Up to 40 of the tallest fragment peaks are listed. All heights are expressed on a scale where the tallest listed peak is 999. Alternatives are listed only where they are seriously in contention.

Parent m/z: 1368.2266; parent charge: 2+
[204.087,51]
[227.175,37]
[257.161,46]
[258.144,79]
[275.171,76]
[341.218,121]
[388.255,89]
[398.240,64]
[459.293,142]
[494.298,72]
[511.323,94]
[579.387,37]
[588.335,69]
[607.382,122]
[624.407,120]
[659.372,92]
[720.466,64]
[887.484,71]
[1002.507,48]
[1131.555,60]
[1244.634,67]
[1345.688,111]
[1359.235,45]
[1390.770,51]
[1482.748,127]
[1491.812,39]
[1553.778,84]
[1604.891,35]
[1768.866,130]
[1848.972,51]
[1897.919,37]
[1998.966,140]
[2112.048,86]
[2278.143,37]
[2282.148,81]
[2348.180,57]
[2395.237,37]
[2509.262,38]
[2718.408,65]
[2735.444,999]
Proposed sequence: LLNLGLITESQAHTLEDEVAEALQK
Confidence: secure, 99%
Molecular formula: C119H199N31O42
Precursor mass error: -0.1 ppm
Intensity explained: 95%
Backbone bonds with an ion: 20 of 24
Source protein: Secretogranin-3 (Scg3, P47867)
Protein's organism: Mus musculus
Observed mass: 2734.439 Da
Order not shown by the fragments: S10-Q11, E18-V19, Q24-K25
Peak identities: y2 275.171, y3 388.255, y4 459.293, y5 588.335, y6 659.372, y8 887.484, y9 1002.507, y10 1131.555, y11 1244.634, y12 1345.688, y13 1482.748, y14 1553.778, y16 1768.866, y17 1897.919, y18 1998.966, y19 2112.048, y21 2282.148, y22 2395.237, y23 2509.262, b2 227.175, b3 341.218, b5 511.323, b6 624.407, b13 1390.770, b14 1491.812, b15 1604.891, b17 1848.972, b22 2348.180, y2-H2O 257.161, y2-NH3 258.144, b5-NH3 494.298, b6-NH3 607.382, b7-NH3 720.466, precursor-H2O 2+ 1359.235, precursor 2735.444, internal LNLG 398.240

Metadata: Species sampled: Mus musculus. Recorded for this sample: strain: NOD; material: pancreatic islets. Digestion enzyme: trypsin. Instrument: timsTOF. Where isotope peaks gave a fragment's charge, it was converted to its singly charged m/z.